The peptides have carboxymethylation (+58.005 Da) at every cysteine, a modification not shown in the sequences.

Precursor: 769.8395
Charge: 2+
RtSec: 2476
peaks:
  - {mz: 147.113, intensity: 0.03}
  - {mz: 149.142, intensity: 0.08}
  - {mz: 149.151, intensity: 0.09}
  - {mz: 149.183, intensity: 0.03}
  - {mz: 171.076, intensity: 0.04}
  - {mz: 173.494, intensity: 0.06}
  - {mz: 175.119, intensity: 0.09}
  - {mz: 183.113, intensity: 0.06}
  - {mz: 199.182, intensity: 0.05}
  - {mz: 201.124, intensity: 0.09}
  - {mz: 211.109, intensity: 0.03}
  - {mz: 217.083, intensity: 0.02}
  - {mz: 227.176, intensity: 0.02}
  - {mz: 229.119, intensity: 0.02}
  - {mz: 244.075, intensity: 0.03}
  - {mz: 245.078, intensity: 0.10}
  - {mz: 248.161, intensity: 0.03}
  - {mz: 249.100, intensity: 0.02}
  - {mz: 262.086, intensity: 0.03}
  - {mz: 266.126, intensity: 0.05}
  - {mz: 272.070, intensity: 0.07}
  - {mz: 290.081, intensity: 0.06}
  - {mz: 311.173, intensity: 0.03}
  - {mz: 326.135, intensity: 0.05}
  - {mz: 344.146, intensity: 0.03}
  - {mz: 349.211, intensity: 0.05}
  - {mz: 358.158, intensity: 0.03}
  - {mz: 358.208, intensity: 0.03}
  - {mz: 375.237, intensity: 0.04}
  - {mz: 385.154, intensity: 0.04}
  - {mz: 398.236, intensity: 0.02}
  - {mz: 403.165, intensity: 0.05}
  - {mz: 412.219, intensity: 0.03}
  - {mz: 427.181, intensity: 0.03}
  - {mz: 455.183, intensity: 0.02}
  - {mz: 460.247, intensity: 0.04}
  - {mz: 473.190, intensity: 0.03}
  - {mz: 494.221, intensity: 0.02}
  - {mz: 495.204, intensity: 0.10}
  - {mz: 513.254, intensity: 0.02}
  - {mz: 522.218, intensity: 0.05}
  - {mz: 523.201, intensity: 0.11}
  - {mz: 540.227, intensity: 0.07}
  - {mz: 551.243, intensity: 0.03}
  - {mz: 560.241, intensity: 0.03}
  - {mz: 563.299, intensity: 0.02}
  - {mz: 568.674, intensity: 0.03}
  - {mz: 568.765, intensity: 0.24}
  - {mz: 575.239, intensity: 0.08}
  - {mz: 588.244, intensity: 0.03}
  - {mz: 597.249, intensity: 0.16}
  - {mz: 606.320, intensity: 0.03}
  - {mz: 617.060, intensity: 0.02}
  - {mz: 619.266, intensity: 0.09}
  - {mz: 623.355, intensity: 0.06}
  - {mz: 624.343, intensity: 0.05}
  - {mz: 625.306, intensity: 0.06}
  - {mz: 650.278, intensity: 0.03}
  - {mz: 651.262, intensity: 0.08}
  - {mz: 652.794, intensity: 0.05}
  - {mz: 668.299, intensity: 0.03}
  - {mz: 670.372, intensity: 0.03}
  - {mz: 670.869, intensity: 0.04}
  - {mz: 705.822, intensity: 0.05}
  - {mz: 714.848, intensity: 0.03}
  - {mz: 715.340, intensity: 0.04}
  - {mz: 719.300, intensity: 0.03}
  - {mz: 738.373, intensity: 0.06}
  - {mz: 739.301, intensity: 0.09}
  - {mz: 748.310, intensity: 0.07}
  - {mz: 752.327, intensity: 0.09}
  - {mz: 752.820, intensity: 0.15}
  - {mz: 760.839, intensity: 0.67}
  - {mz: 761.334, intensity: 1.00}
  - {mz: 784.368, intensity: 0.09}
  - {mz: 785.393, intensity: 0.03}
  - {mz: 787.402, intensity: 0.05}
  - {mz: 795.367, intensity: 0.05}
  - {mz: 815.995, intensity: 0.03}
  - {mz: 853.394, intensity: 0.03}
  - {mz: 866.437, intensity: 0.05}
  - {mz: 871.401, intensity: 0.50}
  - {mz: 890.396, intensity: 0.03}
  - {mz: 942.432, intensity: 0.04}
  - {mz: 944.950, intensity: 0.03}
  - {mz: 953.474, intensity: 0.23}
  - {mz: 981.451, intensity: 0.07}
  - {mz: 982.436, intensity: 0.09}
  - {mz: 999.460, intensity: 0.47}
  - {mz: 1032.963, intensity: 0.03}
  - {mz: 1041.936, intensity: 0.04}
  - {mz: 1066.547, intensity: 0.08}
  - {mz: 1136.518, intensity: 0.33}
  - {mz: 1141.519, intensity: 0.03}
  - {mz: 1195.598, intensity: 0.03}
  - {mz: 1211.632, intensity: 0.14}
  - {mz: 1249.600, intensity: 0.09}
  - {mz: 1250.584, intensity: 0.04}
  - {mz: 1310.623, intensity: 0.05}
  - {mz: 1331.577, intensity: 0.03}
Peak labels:
y1	175.12
y3	375.24
y5	623.36
y6	784.37
y7	871.40
y8	999.46
y9	1136.52
y9 2+	568.77
y10	1249.60
y10 2+	625.31
y11 2+	705.82
b2	290.08
b3	403.17
b4	540.23
y3-NH3	358.21
y5-NH3	606.32
y7-H2O	853.39
y8-H2O	981.45
y8-NH3	982.44
b2-H2O	272.07
b3-H2O	385.15
b4-H2O	522.22
b4-NH3	523.20
b5-H2O	650.28
b5-NH3	651.26
a2	262.09
precursor-H2O 2+	760.84
precursor-NH3 2+	761.33
int. SL-H2O	183.11
int. SL	201.12
int. HQ	266.13
Assignment: QCIHQSCFTSLR
Assignment confidence: firm
Lower-ranked matches: nothing close
PTMs: only the fixed ones; Chemical formula: C63H99N19O22S2; Calculated monoisotopic mass: 1537.6653 Da; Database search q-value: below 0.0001; Stretches of unproven order: F8-T9, S10-L11

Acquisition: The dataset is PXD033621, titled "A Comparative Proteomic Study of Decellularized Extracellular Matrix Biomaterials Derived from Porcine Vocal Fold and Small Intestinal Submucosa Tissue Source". Sample organism: Sus scrofa. The proteins underwent trypsin digestion. What were the spectra measured on? Orbitrap Fusion.